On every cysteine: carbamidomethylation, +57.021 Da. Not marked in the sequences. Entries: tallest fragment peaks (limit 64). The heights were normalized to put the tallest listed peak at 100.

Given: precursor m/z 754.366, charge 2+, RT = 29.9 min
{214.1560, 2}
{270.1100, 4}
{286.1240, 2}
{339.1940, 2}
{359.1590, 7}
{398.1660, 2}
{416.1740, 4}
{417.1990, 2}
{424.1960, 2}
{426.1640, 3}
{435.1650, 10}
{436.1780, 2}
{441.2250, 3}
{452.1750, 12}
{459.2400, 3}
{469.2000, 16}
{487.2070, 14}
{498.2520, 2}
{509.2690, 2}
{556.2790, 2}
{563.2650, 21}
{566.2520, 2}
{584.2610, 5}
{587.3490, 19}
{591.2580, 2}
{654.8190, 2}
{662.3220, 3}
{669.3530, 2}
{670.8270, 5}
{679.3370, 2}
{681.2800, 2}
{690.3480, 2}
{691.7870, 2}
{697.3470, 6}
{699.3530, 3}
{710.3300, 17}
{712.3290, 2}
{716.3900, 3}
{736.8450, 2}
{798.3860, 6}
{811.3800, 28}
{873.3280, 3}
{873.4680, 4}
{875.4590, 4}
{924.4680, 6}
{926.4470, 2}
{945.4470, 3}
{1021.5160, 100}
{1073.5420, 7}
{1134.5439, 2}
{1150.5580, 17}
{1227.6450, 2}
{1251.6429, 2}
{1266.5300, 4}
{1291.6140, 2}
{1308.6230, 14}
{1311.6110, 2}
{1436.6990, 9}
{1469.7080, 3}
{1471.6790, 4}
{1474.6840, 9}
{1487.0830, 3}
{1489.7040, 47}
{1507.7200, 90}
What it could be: {"AQGTEPITFKPGMM": "firm"}
Mods: none
Explained intensity: 72%
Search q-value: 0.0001
Source protein: Cytochrome c oxidase polypeptide V (PDIGIT_LOCUS4177, A0A9W4U897)
Taxon: Periconia digitata
Measured neutral mass: 1506.717 Da
Order taken from the database: G3-T4, P11-G12
Peak annotations:
* 435.1650 = y4
* 563.2650 = y5
* 710.3300 = y6
* 811.3800 = y7
* 924.4680 = y8
* 1021.5160 = y9
* 1150.5580 = y10
* 1308.6230 = y12
* 654.8190 = y12²⁺
* 1436.6990 = y13
* 487.2070 = b5
* 584.2610 = b6
* 697.3470 = b7
* 798.3860 = b8
* 945.4470 = b9
* 1073.5420 = b10
* 1227.6450 = b12
* 1291.6140 = y12-NH3
* 469.2000 = b5-H2O
* 566.2520 = b6-H2O
* 679.3370 = b7-H2O
* 670.8270 = b13-H2O²⁺
* 669.3530 = a7
* 1507.7200 = precursor
* 416.1740 = int. QGTE
* 587.3490 = int. PITFK

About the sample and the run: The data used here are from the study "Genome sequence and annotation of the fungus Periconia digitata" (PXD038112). The sample under study is from Periconia digitata. The sample: strain: Y3 (CNCM I-4278); material: mycelium. Enzyme: trypsin. Recorded on timsTOF Pro.